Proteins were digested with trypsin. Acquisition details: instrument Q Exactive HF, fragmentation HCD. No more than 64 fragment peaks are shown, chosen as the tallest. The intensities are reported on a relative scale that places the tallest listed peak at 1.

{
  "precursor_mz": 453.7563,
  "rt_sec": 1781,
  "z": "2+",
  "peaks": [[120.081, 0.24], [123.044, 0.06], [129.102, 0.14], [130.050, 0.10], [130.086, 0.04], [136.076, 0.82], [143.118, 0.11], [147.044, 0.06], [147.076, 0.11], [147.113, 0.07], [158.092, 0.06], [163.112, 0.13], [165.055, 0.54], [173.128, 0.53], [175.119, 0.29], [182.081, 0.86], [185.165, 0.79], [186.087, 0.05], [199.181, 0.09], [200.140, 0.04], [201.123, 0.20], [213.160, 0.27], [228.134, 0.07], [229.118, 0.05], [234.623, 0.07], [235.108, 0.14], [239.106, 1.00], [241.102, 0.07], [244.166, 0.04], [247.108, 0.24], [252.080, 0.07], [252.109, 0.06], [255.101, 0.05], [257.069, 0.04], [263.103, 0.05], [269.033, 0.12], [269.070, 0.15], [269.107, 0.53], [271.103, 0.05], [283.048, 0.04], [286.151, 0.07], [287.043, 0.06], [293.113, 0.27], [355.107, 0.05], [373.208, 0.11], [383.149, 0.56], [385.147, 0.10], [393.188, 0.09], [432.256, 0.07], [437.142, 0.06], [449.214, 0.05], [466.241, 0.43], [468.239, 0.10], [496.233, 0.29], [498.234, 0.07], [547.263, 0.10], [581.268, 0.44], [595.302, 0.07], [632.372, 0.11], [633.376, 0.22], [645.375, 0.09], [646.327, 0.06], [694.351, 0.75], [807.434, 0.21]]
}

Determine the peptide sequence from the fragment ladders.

A neutral mass of 905.498 Da follows from the precursor at m/z 453.7563 with charge 2+.

y series (read from the C-terminus; start 19.018, water plus a proton):
y1 175.119: +156.101 = R
y3 466.241: +291.122 = maybe Q + Y; order not shown
y4 581.268: +115.027 = D
y5 694.351: +113.083 = L/I
y6 807.434: +113.083 = L/I
From: last y ion; to: whole peptide (MH+); difference: 99.07 = V

Sequence with mass gaps: VLLD(291.122 Da)R. L = Leu or Ile.

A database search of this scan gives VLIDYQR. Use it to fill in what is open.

The gap of 291.122 is YQ, calculated 291.122.
The whole peptide comes to 905.497 Da, against 905.498 measured.

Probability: 99%
Ion assignments: 136.076 -> Y immonium, 158.092 -> y1-NH3, 175.119 -> y1, 185.165 -> a2, 213.160 -> b2, 286.151 -> y2-NH3, 449.214 -> y3-NH3, 466.241 -> y3, 581.268 -> y4, 694.351 -> y5, 807.434 -> y6